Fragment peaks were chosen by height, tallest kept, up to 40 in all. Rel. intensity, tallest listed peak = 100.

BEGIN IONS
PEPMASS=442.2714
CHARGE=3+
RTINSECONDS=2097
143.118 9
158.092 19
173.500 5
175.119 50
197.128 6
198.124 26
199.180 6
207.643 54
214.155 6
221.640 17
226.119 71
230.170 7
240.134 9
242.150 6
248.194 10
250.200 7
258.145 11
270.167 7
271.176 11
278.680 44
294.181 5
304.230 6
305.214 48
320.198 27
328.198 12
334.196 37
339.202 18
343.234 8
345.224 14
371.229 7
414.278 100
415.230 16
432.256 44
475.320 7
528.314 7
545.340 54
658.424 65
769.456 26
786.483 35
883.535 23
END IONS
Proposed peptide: [TMTpro]-HPQLLSGIR
Confidence in the match: confident
Modifications: a TMTpro tag on the N-terminus | Elemental formula: C53[13C]7H102N16[15N]2O15 | Calculated monoisotopic mass: 1323.7948 Da | Precursor error: -1.8 ppm | Bond coverage: 7 of 8 | Protein match: Adenosylhomocysteinase (Ahcy, P10760) | Position in protein: 143-151 | Measured neutral mass: 1323.792 Da
Fragment annotation: 175.119 -> y1; 345.224 -> y3; 432.256 -> y4; 545.340 -> y5; 658.424 -> y6; 786.483 -> y7; 883.535 -> y8; 221.640 -> b1++; 270.167 -> b2++; 334.196 -> b3++; 158.092 -> y1-NH3; 271.176 -> y2-NH3; 328.198 -> y3-NH3; 415.230 -> y4-NH3; 528.314 -> y5-NH3; 769.456 -> y7-NH3; 414.278 -> a1; 198.124 -> int PQ-CO; 214.155 -> int QL-CO; 226.119 -> int PQ; 240.134 -> int LSG-H2O; 242.150 -> int QL; 258.145 -> int LSG; 339.202 -> int PQL; 371.229 -> int LLSG; 305.214 -> tag ion

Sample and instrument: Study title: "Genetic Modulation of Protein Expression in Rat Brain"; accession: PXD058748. Taxonomy: Rattus norvegicus. Experimental condition: material: whole brain. Protease used: trypsin. The mass spectrometer used was Orbitrap Fusion, with HCD as the fragmentation method.